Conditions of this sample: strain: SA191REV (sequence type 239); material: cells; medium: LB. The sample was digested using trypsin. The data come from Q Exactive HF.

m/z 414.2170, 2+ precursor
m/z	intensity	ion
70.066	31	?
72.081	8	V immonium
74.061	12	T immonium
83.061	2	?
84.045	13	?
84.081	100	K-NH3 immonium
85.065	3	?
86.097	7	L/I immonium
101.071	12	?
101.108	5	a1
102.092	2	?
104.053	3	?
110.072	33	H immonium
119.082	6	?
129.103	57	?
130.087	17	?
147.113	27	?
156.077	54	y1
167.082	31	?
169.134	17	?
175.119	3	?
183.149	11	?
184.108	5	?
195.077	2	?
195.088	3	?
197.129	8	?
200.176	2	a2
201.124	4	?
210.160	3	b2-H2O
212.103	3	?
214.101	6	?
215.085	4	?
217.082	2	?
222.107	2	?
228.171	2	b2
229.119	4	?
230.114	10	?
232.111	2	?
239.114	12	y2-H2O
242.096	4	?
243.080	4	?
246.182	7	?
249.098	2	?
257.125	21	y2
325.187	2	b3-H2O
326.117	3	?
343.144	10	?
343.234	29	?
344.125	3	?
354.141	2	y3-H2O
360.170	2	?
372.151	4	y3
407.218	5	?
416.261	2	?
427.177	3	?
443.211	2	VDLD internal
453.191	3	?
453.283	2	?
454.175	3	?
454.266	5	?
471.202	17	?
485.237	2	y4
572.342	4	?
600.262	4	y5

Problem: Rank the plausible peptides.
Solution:
* KVDLDTH, almost certain

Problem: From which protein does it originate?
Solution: DNA-directed RNA polymerase subunit beta (rpoB, Q932F8), residues 548 to 554.

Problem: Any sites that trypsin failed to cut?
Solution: 1, after K1.

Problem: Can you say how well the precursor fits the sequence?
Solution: m/z calculated: 414.2165. Resulting error: +1.2 ppm.

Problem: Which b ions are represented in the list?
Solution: b2.